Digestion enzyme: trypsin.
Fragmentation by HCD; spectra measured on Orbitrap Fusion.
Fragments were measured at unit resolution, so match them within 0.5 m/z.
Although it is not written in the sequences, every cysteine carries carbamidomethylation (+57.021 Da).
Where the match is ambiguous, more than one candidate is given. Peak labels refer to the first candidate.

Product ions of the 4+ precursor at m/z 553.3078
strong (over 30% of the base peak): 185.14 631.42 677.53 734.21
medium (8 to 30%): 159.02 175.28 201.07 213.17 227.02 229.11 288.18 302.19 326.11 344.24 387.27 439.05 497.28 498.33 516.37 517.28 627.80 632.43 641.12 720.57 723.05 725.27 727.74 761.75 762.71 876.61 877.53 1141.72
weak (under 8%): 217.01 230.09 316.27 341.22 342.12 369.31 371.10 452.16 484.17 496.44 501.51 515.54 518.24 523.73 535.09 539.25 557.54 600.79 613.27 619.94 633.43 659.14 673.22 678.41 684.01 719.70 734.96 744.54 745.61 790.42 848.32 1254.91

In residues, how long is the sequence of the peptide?
Its length is 18 residues.

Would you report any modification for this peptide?
No, nothing to report.

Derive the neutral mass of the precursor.
2209.202 Da, which is the difference m/z − 1.00728 multiplied by 4.

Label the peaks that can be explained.
175.28 y1 | 288.18 y2 | 387.27 y3 | 516.37 y4 | 631.42 y5 | 316.27 y5++ | 744.54 y6 | 213.17 b2 | 342.12 b3 | 619.94 b10++ | 677.53 b11++ | 734.21 b12++ | 790.42 b13++ | 369.31 y3-H2O | 498.33 y4-H2O | 185.14 a2 | 159.02 immonium W | 632.43 y5 iso1

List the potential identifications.
LVEKEKPEVWDILDEVIR
Estimated probability: 0.99

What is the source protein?
DNA-directed RNA polymerase subunit beta' (rpoC, A9W8N9), residues 402 to 419.

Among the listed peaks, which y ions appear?
y1, y2, y3, y4, y5 and y6.